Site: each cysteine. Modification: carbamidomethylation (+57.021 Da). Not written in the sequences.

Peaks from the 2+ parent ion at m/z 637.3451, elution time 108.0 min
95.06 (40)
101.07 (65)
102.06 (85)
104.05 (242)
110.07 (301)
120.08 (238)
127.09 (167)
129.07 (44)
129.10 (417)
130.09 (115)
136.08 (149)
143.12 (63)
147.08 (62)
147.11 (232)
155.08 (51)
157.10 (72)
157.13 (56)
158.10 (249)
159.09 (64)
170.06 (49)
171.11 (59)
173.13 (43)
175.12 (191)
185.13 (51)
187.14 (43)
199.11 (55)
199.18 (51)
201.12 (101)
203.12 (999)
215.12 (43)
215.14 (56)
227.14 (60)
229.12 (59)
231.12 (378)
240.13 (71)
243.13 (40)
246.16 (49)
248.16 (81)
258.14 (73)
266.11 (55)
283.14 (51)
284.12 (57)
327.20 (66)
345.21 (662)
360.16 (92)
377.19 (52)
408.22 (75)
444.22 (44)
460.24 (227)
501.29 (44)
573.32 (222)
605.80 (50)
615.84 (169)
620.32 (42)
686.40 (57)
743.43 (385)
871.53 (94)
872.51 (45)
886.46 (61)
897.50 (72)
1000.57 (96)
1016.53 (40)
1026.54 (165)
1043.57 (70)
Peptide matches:
1. [+43.0058]-MVEKGIIDPTK, probability 85%
2. MVEK[+43.0058]GIIDPTK, probability 15%
Too few site-determining ions to place the modification firmly.
Formula: C55H96N14O18S
Mass error: +0.7 ppm
Taxon: Homo sapiens
Measured neutral mass: 1272.676 Da
Annotated peaks, taking the likeliest candidate:
| m/z | ion |
|---|---|
| 102.06 | imm E |
| 104.05 | imm M |
| 129.10 | y1-H2O |
| 130.09 | y1-NH3 |
| 147.11 | y1 |
| 248.16 | y2 |
| 327.20 | y3-H2O |
| 345.21 | y3 |
| 460.24 | y4 |
| 573.32 | y5 |
| 743.43 | y7 |
| 871.53 | y8 |
| 1000.57 | y9 |

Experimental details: This one is from Homo sapiens. Sample conditions: strain: LoVo. Fragmentation type: HCD.